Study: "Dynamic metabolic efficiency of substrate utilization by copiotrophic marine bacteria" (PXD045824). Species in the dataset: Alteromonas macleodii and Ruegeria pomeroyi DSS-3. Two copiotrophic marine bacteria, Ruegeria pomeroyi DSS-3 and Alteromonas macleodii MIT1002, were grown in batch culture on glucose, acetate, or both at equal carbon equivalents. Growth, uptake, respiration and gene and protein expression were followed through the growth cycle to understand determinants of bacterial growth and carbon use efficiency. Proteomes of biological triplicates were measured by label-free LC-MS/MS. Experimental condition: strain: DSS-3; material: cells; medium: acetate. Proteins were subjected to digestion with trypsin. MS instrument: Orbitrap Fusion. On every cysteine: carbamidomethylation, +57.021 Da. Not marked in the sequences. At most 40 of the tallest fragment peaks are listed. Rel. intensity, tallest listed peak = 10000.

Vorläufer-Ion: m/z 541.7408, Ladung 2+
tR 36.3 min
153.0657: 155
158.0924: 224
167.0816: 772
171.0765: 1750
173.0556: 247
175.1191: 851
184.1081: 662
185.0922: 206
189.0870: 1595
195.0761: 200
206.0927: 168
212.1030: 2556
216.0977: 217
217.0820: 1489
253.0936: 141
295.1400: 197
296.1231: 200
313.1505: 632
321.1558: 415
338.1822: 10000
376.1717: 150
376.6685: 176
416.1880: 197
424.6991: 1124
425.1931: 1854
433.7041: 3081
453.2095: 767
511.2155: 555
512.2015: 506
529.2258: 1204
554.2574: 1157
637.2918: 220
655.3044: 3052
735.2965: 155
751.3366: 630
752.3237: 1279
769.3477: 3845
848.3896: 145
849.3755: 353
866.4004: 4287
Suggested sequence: TDPNTTDYR
Certainty: near certain, 99%
Lower-ranked matches: nothing close
Modifications: none
Elemental formula: C44H67N13O19
Calculated mass: 1081.4676 Da
Mass error: -0.5 ppm
Bond coverage: 7 of 8
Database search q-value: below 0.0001
Protein match: Isobutyryl-CoA dehydrogenase (SPO0693, Q5LVK7)
Location: 347-355
Observed mass: 1081.467 Da
Order not fixed by the main ion series: T1-D2
Annotation:
y1-NH3: 158.0924
y1: 175.1191
int PN-CO: 184.1081
a2: 189.0870
int PN: 212.1030
int NT: 216.0977
b2: 217.0820
int PNT-H2O: 295.1400
b3-H2O: 296.1231
int PNT: 313.1505
y2-NH3: 321.1558
y2: 338.1822
y6-H2O++: 376.1717
y6-NH3++: 376.6685
y7-H2O++: 424.6991
y7-NH3++: 425.1931
y7++: 433.7041
y3: 453.2095
b5-H2O: 511.2155
b5-NH3: 512.2015
b5: 529.2258
y4: 554.2574
y5-H2O: 637.2918
y5: 655.3044
y6-H2O: 751.3366
y6-NH3: 752.3237
y6: 769.3477
y7-H2O: 848.3896
y7-NH3: 849.3755
y7: 866.4004